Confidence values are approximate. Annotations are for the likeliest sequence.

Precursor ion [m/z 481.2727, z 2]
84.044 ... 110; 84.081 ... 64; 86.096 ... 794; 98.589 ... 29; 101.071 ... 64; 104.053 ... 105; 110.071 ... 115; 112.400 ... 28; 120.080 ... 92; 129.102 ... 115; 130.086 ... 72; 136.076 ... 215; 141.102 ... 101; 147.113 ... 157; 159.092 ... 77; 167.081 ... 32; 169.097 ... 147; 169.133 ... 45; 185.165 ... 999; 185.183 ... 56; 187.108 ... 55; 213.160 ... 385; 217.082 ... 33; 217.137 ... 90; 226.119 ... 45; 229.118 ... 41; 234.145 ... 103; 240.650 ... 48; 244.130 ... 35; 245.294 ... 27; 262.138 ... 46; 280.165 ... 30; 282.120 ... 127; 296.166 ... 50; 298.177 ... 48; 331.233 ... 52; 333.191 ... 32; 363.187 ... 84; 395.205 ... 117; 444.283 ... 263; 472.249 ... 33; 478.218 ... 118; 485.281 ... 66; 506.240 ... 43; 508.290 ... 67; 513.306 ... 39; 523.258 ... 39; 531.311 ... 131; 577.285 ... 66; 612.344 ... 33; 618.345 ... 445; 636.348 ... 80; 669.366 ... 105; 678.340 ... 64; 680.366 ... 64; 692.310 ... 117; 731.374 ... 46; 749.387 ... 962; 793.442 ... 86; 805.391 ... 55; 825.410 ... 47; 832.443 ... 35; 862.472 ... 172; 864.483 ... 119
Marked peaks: 147.113: y1+ +K, 234.145: y2+ +S, 444.283: y4+ +PL, 531.311: y5+ +S, 618.345: y6+ +S, 749.387: y7+ +M, 862.472: y8+ +L, 213.160: b2+ +VL, 129.102: y1-H2O+, 130.086: y1-NH3+, 513.306: y5-H2O+, 731.374: y7-H2O+, 185.165: a2+, 280.165: internal SPL-H2O, 298.177: internal SPL, 84.081: imm K-NH3, 86.096: imm L/I, 104.053: imm M
Peptide: VLMSSPLSK
Reliability: very strong
Modifications: none | Chemical formula: C42H76N10O13S | Share of listed intensity explained: 60% | Residues the ladder does not order: P6-L7
Probable co-eluting peptide: GSHIIQIDVDTDK (3+), giving 262.138: y2+, 282.120: b3+, 363.187: y3+, 395.205: b4+, 508.290: b5+, 577.285: y5+, 636.348: b6+, 692.310: y6+, 805.391: y7+

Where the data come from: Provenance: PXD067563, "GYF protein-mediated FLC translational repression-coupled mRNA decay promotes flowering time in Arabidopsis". The material is from Arabidopsis thaliana. Sample details: material: seedlings; time: 1 week old; genotype: wild type; treatment: GFP-Trap pull-down; extract: GFP-Trap immunoprecipitate, on-bead digest. The proteins were cleaved with trypsin. Fragmentation: HCD; instrument: Orbitrap Eclipse.